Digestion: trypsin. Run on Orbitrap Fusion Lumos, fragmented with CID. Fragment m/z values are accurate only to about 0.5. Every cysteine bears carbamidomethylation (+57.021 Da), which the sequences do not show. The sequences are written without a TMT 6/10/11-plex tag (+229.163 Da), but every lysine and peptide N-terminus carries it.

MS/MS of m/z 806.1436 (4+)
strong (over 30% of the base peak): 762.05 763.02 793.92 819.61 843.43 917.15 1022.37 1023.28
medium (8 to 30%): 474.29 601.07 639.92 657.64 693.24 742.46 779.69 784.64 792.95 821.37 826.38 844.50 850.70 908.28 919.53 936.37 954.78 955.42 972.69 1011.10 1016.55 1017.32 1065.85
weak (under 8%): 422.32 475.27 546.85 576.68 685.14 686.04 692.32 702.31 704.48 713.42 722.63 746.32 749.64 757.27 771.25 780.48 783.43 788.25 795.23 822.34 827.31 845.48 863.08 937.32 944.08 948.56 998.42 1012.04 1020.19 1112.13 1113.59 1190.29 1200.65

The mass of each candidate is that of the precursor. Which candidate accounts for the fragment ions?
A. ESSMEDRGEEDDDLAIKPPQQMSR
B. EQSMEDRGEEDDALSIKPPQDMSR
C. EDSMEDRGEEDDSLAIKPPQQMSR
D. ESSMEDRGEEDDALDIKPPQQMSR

C, EDSMEDRGEEDDSLAIKPPQQMSR.

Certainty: firm
Fragment assignments: [(422.32, "y7++"), (474.29, "b2"), (475.27, "b2 iso1"), (601.07, "y8++"), (639.92, "b9++"), (657.64, "y9++"), (692.32, "b4"), (693.24, "y10++"), (746.32, "y6"), (749.64, "y11++"), (762.05, "b11++"), (763.02, "y18+++"), (792.95, "y12++"), (793.92, "b17+++"), (819.61, "b12++"), (821.37, "b5"), (822.34, "b5 iso1"), (826.38, "y7-NH3 or b18+++"), (843.43, "y7"), (844.50, "y7 iso1"), (850.70, "y13++"), (863.08, "b13++"), (908.28, "y14++"), (917.15, "y22+++"), (919.53, "b14++"), (936.37, "b6"), (937.32, "b6 iso1"), (954.78, "b15++"), (972.69, "y15++"), (1016.55, "b23+++"), (1065.85, "y17++"), (1190.29, "b17++"), (1200.65, "y8")]